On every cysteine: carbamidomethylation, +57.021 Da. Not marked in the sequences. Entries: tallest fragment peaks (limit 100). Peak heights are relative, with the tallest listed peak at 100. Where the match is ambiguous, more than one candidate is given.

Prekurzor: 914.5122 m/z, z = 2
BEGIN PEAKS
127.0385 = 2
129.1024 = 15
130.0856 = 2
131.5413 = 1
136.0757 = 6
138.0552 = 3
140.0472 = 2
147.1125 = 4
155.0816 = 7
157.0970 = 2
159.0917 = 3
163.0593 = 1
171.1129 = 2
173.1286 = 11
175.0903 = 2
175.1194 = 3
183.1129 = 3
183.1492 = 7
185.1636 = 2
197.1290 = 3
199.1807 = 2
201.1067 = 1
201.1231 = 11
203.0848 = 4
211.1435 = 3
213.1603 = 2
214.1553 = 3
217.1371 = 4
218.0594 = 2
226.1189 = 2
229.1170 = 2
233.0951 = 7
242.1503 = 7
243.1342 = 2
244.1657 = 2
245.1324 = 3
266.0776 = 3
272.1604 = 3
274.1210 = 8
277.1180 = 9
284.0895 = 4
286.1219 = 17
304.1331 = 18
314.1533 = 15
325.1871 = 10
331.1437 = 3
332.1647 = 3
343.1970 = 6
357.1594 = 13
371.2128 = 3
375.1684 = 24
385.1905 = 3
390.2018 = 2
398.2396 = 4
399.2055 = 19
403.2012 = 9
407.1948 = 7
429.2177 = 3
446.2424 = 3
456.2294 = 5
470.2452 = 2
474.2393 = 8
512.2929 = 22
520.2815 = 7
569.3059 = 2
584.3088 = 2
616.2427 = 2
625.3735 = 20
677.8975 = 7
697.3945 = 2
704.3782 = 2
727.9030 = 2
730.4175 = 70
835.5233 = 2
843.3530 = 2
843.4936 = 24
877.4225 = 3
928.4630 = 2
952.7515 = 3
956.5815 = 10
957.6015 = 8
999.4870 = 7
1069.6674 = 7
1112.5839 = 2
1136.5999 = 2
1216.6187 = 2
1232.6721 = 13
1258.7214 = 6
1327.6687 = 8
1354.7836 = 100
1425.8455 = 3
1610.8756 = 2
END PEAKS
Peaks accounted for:
y1 +K: 147.11
y3 +ME: 407.19
y4 +I: 520.28
y6 +PI: 730.42
y7 +I: 843.49
y8 +I: 956.58
y9 +L: 1069.67
y12 +PGM: 1354.78
y12++: 677.90
b2 +VT: 201.12
b3 +M: 332.16
b4 +A: 403.20
b5 +A: 474.24
y1-H2O: 129.10
y1-NH3: 130.09
y15-NH3: 1610.88
b2-H2O: 183.11
b3-H2O: 314.15
b4-H2O: 385.19
b5-H2O: 456.23
a2: 173.13
a5: 446.24
int. PG: 155.08
int. MA-CO: 175.09
int. IP-CO: 183.15
int. MA: 203.08
int. IP: 211.14
int. ML-CO: 217.14
int. APG: 226.12
int. TM: 233.10
int. ML: 245.13
int. MAA: 274.12
int. PGM: 286.12
int. TMA: 304.13
int. APGM: 357.16
int. TMAA: 375.17
int. PGML: 399.21
int. PGMLI: 512.29
int. PIIME: 584.31
int. PGMLII: 625.37
Sequence: VTMAAPGMLIIPIIMEK (firm, 99%)
Modifications: none; Error: +1.4 ppm; Matched intensity: 74%; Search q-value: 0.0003; Protein match: Sidoreflexin (NEMVEDRAFT_v1g246668, A7SPX2); Location: 230-246; Organism: Nematostella vectensis; Precursor neutral mass: 1827.010 Da; Order not fixed by the main ion series: V1-T2, P6-M8, P12-I13, M15-E16

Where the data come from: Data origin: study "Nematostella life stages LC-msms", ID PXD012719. organism=Nematostella vectensis. Enzymatic digestion was performed using trypsin. Run on Q Exactive. Fragment peaks have been charge-reduced to 1+ wherever their charge could be determined.